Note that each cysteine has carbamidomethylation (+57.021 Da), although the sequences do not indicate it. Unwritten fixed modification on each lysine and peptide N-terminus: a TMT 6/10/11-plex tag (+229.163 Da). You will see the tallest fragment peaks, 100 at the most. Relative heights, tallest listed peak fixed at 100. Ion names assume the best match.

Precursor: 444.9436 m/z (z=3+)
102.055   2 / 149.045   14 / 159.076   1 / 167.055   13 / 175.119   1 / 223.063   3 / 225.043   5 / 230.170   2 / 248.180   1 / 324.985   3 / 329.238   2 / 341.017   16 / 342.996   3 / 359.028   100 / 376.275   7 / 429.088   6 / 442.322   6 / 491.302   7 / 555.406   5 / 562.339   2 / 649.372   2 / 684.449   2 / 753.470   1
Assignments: {"376.275": "y1", "491.302": "y2", "562.339": "y3", "649.372": "y4", "329.238": "b1", "442.322": "b2", "555.406": "b3", "684.449": "b4", "753.470": "b5-H2O", "102.055": "imm(E)", "230.170": "whole tag"}
Match: VLIESADK
How sure: firm, 99%
Elemental formula: C54[13C]8H107N11[15N]2O18
Precursor mass error: +1.8 ppm
Bond coverage: 7 of 7
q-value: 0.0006
Observed mass: 1331.809 Da

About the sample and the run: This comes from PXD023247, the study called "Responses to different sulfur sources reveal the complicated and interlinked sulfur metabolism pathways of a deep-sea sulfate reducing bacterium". Sample: Oceanidesulfovibrio marinus. Recorded for this sample: run type: fraction series; strain: CS1; material: cells. The protease used was trypsin. The instrument was Q Exactive Plus, and the fragmentation method was HCD.